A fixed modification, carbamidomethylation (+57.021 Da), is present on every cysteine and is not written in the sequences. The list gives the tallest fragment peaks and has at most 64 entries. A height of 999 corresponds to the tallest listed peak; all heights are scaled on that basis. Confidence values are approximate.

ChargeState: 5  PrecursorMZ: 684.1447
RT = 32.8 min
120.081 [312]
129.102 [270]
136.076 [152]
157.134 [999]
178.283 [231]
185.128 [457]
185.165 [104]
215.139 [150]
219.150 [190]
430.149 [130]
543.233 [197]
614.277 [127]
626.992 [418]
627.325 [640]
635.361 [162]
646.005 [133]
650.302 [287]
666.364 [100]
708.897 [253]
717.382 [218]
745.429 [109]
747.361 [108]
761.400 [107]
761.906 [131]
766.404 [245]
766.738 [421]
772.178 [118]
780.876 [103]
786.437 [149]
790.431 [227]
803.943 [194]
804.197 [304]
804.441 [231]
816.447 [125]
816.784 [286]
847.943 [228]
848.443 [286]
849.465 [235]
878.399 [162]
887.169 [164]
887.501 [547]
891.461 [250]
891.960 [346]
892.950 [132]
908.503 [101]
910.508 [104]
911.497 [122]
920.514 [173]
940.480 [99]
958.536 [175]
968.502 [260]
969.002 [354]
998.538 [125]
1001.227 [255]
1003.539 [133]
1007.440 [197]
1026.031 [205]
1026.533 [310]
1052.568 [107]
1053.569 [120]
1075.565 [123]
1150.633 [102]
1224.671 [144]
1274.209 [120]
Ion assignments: 120.081 immonium F, 129.102 y1-H2O, 136.076 immonium Y, 650.302 b5, 666.364 y11-H2O 2+, 717.382 y18 3+, 747.361 b6, 766.404 y19 3+, 766.738 y19 3+ M+1, 878.399 b7, 998.538 y8, 1007.440 b8, 1026.031 y17 2+, 1026.533 y17 2+ M+1, 1075.565 y18 2+
Rank 1: KFMQDPMEIFVDDETKLTLHGLQQYYVK
Assignment confidence: 0.90
Lower-ranked matches: none
Mods: none
Error: +1.1 ppm
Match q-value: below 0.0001
Taxon: Mus musculus
Order not fixed by the main ion series: K1-D5, D12-H20, G21-K28

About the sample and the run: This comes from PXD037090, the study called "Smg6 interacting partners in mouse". The sample comes from Mus musculus. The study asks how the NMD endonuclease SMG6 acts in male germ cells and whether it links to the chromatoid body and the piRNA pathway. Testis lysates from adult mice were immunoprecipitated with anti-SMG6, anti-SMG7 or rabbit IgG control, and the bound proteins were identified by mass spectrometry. Experimental condition: material: chromatoid body from testis; genotype: Smg6 germ-cell conditional knockout (Ngn3-Cre); extract: DDX4 immunoprecipitation (chromatoid body isolation). The peptides result from digestion with trypsin. Mass spectrometer LTQ Orbitrap Elite, fragmentation HCD.